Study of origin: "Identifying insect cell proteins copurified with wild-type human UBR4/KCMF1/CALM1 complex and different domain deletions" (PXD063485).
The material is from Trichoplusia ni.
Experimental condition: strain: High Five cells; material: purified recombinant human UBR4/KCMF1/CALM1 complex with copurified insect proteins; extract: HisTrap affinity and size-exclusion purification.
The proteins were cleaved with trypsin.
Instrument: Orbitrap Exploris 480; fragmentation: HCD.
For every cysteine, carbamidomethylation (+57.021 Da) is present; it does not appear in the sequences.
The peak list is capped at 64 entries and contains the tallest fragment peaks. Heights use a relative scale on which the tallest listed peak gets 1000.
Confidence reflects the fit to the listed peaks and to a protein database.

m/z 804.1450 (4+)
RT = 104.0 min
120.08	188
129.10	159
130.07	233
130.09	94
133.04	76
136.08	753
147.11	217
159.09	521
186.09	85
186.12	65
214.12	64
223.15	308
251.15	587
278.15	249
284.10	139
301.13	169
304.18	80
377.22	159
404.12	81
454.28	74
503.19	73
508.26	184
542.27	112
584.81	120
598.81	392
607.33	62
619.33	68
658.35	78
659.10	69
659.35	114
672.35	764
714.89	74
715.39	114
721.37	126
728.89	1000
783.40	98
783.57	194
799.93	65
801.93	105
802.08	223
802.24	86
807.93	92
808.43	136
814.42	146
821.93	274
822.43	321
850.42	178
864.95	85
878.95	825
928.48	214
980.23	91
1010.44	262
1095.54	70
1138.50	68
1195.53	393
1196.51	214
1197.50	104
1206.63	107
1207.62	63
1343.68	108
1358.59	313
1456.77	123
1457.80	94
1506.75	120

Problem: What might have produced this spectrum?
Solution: HLASAGFDRQIFLWNVYGQCENVMVMK
Match confidence: 0.99

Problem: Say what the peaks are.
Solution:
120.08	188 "imm F"
129.10	159 "y1-18"
130.07	233 "?"
130.09	94 "y1-17"
133.04	76 "imm C(cam)"
136.08	753 "imm Y"
147.11	217 "y1"
159.09	521 "imm W"
186.09	85 "int GQ"
186.12	65 "int NV-28"
214.12	64 "int NV"
223.15	308 "a2"
251.15	587 "b2"
278.15	249 "y2"
284.10	139 "?"
301.13	169 "int WN"
304.18	80 "b3-18"
377.22	159 "y3"
404.12	81 "int CEN"
454.28	74 "?"
503.19	73 "int CENV"
508.26	184 "y4"
542.27	112 "b10(2+)"
584.81	120 "?"
598.81	392 "b11(2+)"
607.33	62 "y5"
619.33	68 "b16(3+)"
658.35	78 "?"
659.10	69 "?"
659.35	114 "?"
672.35	764 "b12(2+)"
714.89	74 "?"
715.39	114 "?"
721.37	126 "y6"
728.89	1000 "b13(2+)"
783.40	98 "?"
783.57	194 "?"
799.93	65 "?"
801.93	105 "?"
802.08	223 "?"
802.24	86 "?"
807.93	92 "?"
808.43	136 "?"
814.42	146 "?"
821.93	274 "b14(2+)"
822.43	321 "b14(2+) iso1"
850.42	178 "y7"
864.95	85 "?"
878.95	825 "b15(2+)"
928.48	214 "b16(2+)"
980.23	91 "?"
1010.44	262 "y8"
1095.54	70 "?"
1138.50	68 "y9"
1195.53	393 "y10"
1196.51	214 "?"
1197.50	104 "?"
1206.63	107 "?"
1207.62	63 "?"
1343.68	108 "b12"
1358.59	313 "y11"
1456.77	123 "b13"
1457.80	94 "?"
1506.75	120 "?"

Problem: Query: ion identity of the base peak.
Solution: Peak at m/z 728.89, assigned b13(2+): the first 13 residues (HLASAGFDRQIFL), charge 2+.

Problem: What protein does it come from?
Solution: U5 small nuclear ribonucleoprotein 40 kDa protein (LOC113503864, A0A7E5WNS6), residues 71 to 97.

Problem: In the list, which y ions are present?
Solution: y1, y2, y3, y4, y5, y6, y7, y8, y9, y10 and y11.